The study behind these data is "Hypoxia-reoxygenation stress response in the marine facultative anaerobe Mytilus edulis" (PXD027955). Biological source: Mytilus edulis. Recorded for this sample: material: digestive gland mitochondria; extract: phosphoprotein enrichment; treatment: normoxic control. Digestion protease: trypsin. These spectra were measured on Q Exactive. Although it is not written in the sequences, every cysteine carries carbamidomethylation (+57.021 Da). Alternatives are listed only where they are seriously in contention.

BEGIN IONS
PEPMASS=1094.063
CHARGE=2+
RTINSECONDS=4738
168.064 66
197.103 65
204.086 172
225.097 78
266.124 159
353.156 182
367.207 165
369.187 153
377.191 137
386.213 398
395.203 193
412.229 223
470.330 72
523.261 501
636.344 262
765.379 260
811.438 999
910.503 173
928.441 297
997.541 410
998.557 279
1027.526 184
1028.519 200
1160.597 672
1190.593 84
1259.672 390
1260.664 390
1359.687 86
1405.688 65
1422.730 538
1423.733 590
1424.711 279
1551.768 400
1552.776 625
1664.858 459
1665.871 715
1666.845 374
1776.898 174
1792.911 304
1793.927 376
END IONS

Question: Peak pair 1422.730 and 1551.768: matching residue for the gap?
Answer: Observed 129.038, residue mass 129.043, matched to glutamate (E).

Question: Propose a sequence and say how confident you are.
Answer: AVSHQLEYVYSVPSAAVPNR
Reliability: almost certain, 99%
Could also be: none found

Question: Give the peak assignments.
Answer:
- y_3, 386.213
- y_8, 811.438
- y_9, 910.503
- y_10, 997.541
- y_11, 1160.597
- y_12, 1259.672
- y_13, 1422.730
- y_14, 1551.768
- y_15, 1664.858
- y_16, 1792.911
- b_4, 395.203
- b_5, 523.261
- b_6, 636.344
- b_7, 765.379
- b_8, 928.441
- b_9, 1027.526
- b_10, 1190.593
- y_3-NH3, 369.187
- y_13-NH3, 1405.688
- b_4-H2O, 377.191
- a_4, 367.207
- internal SH-CO, 197.103
- internal SH, 225.097
- internal HQ, 266.124
- internal SHQ, 353.156
- y_12 isotope, 1260.664
- y_13 isotope, 1423.733
- y_14 isotope, 1552.776
- y_15 isotope, 1665.871
- y_16 isotope, 1793.927

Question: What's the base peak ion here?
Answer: m/z 811.438 is labelled y_8, which refers to the last 8 residues (PSAAVPNR), charge 1+.

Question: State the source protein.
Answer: Myb/SANT-like DNA-binding domain-containing protein (MEDL_10531, A0A8S3QGY5), residues 119 to 138; number of other genes with the same peptide: 2.